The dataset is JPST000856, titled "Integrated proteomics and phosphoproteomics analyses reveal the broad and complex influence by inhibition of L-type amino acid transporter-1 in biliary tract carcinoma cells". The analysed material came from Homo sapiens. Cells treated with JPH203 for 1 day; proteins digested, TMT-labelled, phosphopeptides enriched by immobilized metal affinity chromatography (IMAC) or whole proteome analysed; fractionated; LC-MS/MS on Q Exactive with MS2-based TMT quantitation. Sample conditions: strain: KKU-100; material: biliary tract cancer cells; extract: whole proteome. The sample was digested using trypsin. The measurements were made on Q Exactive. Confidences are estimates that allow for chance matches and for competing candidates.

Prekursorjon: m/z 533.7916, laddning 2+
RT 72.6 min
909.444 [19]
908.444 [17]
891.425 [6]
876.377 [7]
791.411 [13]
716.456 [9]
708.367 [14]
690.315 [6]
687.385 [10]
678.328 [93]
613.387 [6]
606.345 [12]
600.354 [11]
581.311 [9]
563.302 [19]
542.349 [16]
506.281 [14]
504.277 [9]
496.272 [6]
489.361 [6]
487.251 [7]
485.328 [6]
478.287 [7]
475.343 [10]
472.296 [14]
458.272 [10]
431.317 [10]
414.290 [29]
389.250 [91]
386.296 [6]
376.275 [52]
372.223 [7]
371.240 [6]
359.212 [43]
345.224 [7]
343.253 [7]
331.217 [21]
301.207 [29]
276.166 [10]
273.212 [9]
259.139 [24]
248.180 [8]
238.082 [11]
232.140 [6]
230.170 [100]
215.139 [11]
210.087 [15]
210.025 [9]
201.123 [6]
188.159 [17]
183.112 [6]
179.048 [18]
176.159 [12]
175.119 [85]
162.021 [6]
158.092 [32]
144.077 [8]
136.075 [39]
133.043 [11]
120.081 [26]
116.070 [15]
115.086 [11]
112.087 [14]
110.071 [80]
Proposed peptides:
1. [TMT6plex]-EFGN[Deamidated]LTR [almost certain, 99%]
Mass error: +2.7 ppm
Intensity explained: 51%
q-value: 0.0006
Protein: Cytochrome b-c1 complex subunit 8 (UQCRQ, O14949)
Position in protein: 4-10
Organism: Homo sapiens
Neutral mass: 1065.569 Da
Residues whose order the peaks leave open: none
Fragment assignments:
- imm. R-NH3, 112.087
- imm. F, 120.081
- y_1-NH3, 158.092
- y_1, 175.119
- int. LT, 215.139
- whole tag, 230.170
- y_2-NH3, 259.139
- y_2, 276.166
- a_1, 331.217
- b_1, 359.212
- y_3-H2O, 371.240
- y_3-NH3, 372.223
- y_3, 389.250
- a_2, 478.287
- y_4-NH3, 487.251
- y_4, 504.277
- b_2, 506.281
- b_3, 563.302
- b_4, 678.328
- y_6, 708.367
- b_5, 791.411